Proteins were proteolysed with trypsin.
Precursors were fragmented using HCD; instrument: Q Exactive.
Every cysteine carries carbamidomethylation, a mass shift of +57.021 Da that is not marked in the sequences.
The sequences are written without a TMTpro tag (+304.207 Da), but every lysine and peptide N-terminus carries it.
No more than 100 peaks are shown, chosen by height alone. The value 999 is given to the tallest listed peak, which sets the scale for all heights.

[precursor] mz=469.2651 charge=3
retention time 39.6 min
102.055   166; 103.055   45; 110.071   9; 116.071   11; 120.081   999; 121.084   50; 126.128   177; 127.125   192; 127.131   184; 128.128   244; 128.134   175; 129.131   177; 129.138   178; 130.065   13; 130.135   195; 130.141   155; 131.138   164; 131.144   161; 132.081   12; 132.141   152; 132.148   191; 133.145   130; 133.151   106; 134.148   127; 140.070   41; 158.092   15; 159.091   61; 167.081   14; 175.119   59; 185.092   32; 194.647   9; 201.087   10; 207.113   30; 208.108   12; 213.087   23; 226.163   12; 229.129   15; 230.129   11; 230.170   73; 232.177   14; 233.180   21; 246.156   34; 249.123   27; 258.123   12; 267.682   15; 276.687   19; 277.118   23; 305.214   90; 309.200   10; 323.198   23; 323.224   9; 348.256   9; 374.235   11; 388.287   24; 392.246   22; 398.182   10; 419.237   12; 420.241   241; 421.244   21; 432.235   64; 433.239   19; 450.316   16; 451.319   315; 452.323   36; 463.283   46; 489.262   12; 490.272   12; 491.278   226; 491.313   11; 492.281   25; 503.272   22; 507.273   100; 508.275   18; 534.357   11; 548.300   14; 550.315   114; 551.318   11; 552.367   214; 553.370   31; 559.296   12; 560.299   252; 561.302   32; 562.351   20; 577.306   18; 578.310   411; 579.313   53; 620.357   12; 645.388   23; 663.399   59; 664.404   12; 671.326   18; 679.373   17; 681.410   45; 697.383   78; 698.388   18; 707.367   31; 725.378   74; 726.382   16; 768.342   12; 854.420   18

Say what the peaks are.
451.319 → y1 +K
226.163 → y1++
552.367 → y2 +T
276.687 → y2++
681.410 → y3 +E
420.241 → b1 +D
491.278 → b2 +A
578.310 → b3 +S
725.378 → b4 +F
854.420 → b5 +E
534.357 → y2-H2O
267.682 → y2-H2O++
663.399 → y3-H2O
560.299 → b3-H2O
707.367 → b4-H2O
392.246 → a1
463.283 → a2
550.315 → a3
697.383 → a4
249.123 → int(FE-CO)
277.118 → int(FE)
102.055 → imm(E)
120.081 → imm(F)
305.214 → whole tag
126.128 → reporter ion
127.125 → reporter ion
127.131 → reporter ion
128.128 → reporter ion
128.134 → reporter ion
129.131 → reporter ion
129.138 → reporter ion
130.135 → reporter ion
130.141 → reporter ion
131.138 → reporter ion
131.144 → reporter ion
132.141 → reporter ion
132.148 → reporter ion
133.145 → reporter ion
133.151 → reporter ion
134.148 → reporter ion
121.084 → imm(F) 13C
421.244 → b1 13C
452.323 → y1 13C
492.281 → b2 13C
551.318 → a3 13C
553.370 → y2 13C
561.302 → b3-H2O 13C
579.313 → b3 13C
664.404 → y3-H2O 13C
698.388 → a4 13C
726.382 → b4 13C

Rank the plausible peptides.
DASFETK
Estimated probability: 0.99
Could also be: nothing close